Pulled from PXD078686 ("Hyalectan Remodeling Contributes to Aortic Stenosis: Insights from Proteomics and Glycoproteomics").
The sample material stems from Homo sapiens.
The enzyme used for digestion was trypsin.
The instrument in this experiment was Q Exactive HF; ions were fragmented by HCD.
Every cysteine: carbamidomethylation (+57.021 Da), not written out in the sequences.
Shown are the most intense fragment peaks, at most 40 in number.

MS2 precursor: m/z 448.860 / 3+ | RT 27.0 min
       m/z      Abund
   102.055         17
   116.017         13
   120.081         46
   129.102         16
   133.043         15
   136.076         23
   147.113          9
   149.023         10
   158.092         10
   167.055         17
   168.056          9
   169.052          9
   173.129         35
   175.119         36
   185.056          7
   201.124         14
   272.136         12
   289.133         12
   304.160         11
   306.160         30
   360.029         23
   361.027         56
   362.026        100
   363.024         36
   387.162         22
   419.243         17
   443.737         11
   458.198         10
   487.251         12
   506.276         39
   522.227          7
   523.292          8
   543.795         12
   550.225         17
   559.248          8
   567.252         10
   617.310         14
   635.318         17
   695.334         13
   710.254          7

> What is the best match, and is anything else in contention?
1) DDRYCESIMR - 99%

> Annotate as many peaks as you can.
175.12 -> y1+, 306.16 -> y2+, 419.24 -> y3+, 506.28 -> y4+, 635.32 -> y5+, 387.16 -> b3+, 550.23 -> b4+, 710.25 -> b5+, 158.09 -> y1-NH3+, 289.13 -> y2-NH3+, 617.31 -> y5-H2O+, 522.23 -> a4+, 102.06 -> Imm-E, 133.04 -> Imm-C(cam), 136.08 -> Imm-Y

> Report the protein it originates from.
Angiogenin (ANG, P03950), residues 46 to 55.

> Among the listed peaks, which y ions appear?
y1, y2, y3, y4 and y5.

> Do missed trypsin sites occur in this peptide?
1: after R3.